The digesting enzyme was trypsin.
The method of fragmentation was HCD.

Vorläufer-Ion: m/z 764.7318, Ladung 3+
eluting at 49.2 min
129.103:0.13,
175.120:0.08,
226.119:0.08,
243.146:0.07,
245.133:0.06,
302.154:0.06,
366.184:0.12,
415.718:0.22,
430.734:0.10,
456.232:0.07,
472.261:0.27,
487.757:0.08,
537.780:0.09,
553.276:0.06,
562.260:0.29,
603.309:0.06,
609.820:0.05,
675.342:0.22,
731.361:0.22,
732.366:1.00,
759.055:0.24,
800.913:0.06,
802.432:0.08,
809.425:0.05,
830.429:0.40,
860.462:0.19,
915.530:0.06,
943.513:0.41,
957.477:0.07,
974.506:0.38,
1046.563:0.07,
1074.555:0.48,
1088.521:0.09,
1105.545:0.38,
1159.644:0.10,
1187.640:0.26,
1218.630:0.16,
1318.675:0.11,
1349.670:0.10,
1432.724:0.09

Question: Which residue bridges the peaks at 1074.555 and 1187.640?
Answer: The gap is 113.085, which matches leucine or isoleucine (L/I), residue mass 113.084.

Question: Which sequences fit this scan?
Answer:
- RGQNFQVLMIMNKGLGSNER	near certain

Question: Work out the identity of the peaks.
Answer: [(175.120, "y1"), (243.146, "int. NK"), (245.133, "int. LM"), (302.154, "b5++"), (366.184, "b6++"), (415.718, "b7++"), (430.734, "y8++"), (456.232, "b4"), (472.261, "b8++"), (487.757, "y9++"), (537.780, "b9++"), (553.276, "y10++"), (562.260, "y5"), (609.820, "y11++"), (675.342, "y6"), (731.361, "b6"), (732.366, "y7"), (759.055, "prec-NH3+++"), (800.913, "b14-NH3++"), (802.432, "a7"), (809.425, "b14++"), (830.429, "b7"), (860.462, "y8"), (943.513, "b8"), (957.477, "y9-NH3"), (974.506, "y9"), (1046.563, "a9"), (1074.555, "b9"), (1088.521, "y10-NH3"), (1105.545, "y10"), (1159.644, "a10"), (1187.640, "b10"), (1218.630, "y11"), (1318.675, "b11"), (1349.670, "y12"), (1432.724, "b12")]